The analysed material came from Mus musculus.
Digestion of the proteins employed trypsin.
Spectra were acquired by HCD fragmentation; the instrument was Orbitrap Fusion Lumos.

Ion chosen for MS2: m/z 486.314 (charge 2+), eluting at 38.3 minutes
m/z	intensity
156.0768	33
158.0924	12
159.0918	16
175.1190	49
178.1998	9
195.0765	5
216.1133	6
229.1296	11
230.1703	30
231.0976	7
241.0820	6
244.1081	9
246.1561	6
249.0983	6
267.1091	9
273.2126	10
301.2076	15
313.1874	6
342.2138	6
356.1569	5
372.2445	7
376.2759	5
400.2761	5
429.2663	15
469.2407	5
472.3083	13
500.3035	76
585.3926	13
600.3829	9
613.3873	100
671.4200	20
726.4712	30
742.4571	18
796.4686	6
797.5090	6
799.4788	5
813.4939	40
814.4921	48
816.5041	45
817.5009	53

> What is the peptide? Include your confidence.
[TMT6plex]-AAGALLAR (99%)

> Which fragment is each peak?
b5	613.3873
b4	500.3035
y1	175.1190
cleaved tag	230.1703
b6	726.4712
y7	671.4200
b3	429.2663
b1	301.2076
a4	472.3083
a5	585.3926
y1-NH3	158.0924
y2-NH3	229.1296
a1	273.2126
y6	600.3829
b2	372.2445
y2	246.1561
y3-NH3	342.2138
internal AGAL	313.1874
b7	797.5090

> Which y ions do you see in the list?
y1, y2, y6 and y7.

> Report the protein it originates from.
Glutamate--cysteine ligase regulatory subunit (Gclm, O09172), residues 7 to 14.

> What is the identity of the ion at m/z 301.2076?
Ion: b1. m/z: 301.2076. Corresponds to the first residue (A), charge 1+.